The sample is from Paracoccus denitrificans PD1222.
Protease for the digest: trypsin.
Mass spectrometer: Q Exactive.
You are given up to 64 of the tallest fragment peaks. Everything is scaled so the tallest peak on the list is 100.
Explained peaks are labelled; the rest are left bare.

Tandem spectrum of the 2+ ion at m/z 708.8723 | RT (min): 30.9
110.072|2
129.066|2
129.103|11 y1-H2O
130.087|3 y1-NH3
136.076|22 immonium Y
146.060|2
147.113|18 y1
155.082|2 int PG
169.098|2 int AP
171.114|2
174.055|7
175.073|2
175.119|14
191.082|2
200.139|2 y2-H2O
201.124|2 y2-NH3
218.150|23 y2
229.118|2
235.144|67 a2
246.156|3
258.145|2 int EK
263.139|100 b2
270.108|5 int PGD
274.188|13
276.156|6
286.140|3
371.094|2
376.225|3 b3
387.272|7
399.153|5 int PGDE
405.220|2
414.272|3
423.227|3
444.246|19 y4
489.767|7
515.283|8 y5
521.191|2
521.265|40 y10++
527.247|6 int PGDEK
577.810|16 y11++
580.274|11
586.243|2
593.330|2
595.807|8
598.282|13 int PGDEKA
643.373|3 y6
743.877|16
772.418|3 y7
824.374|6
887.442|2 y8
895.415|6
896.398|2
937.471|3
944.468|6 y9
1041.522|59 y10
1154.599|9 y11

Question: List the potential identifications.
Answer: YVLPGDEKAPEAK
ID confidence: 99%
Could also be: nothing close

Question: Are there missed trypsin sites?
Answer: 1 missed: after K8.

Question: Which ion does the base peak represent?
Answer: The identity of the m/z 263.139 peak is b2: the first 2 residues (YV), charge 1+.

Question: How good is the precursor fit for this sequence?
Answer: The theoretical m/z is 708.8721, which gives an error of +0.3 ppm.

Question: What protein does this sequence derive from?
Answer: NADH-quinone oxidoreductase chain 5 (nqo5, P29917), residues 194 to 206.